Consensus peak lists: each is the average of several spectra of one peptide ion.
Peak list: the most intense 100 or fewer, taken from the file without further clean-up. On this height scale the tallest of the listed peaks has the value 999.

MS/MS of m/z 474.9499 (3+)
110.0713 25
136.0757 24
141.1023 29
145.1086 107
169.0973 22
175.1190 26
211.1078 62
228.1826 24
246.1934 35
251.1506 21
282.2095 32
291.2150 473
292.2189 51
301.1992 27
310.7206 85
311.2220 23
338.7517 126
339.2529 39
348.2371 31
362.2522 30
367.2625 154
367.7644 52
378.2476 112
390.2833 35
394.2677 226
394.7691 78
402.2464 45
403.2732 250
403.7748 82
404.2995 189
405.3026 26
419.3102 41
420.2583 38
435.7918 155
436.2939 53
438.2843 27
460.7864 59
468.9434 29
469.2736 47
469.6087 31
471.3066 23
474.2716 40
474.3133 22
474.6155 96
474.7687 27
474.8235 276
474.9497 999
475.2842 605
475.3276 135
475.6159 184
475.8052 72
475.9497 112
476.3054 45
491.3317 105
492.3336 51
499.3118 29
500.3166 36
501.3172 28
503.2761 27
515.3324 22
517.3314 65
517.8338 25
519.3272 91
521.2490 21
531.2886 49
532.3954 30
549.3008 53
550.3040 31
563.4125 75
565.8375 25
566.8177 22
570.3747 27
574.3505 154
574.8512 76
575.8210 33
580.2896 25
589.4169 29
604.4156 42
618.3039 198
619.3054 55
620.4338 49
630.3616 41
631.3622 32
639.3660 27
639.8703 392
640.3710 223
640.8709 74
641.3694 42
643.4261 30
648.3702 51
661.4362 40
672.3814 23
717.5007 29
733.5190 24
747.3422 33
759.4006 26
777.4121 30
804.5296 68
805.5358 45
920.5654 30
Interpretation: [iTRAQ4plex]-MNIDELK[iTRAQ4plex]K[iTRAQ4plex]
Reliability: almost certain, 99%
Other contenders: none found
Modifications: an iTRAQ 4-plex tag on the N-terminus, an iTRAQ 4-plex tag on K7 and an iTRAQ 4-plex tag on K8
Elemental formula: C54[13C]9H111N14[15N]3O17S
Calculated mass: 1421.8278 Da
Matched intensity: 53%
Cleavages seen: 7 of 7
Order not shown by the fragments: none
Fragment ions: 145.1086 tag ion | 282.2095 y2^2+ | 291.2150 y1 | 292.2189 y1 isotope | 338.7517 y3^2+ | 339.2529 y3^2+ isotope | 394.2677 y4-H2O^2+ | 394.7691 y4-H2O^2+ isotope | 403.2732 y4^2+ | 403.7748 y4^2+ isotope | 460.7864 y5^2+ | 468.9434 parent-H2O^3+ | 469.2736 parent-NH3^3+ | 469.6087 parent-NH3^3+ isotope | 474.9497 parent^3+ | 475.2842 parent^3+ isotope | 475.6159 parent^3+ 2nd isotope | 475.9497 parent^3+ 3rd isotope | 503.2761 b3 | 515.3324 internal ELK[iTRAQ4plex] | 517.3314 y6^2+ | 517.8338 y6^2+ isotope | 563.4125 y2 | 565.8375 y7-NH3^2+ | 566.8177 b7^2+ | 574.3505 y7^2+ | 574.8512 y7^2+ isotope | 618.3039 b4 | 619.3054 b4 isotope | 630.3616 internal DELK[iTRAQ4plex] | 631.3622 internal DELK[iTRAQ4plex] isotope | 747.3422 b5 | 920.5654 y5

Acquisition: The sample derives from Plasmodium falciparum. Peptide fragmentation: HCD.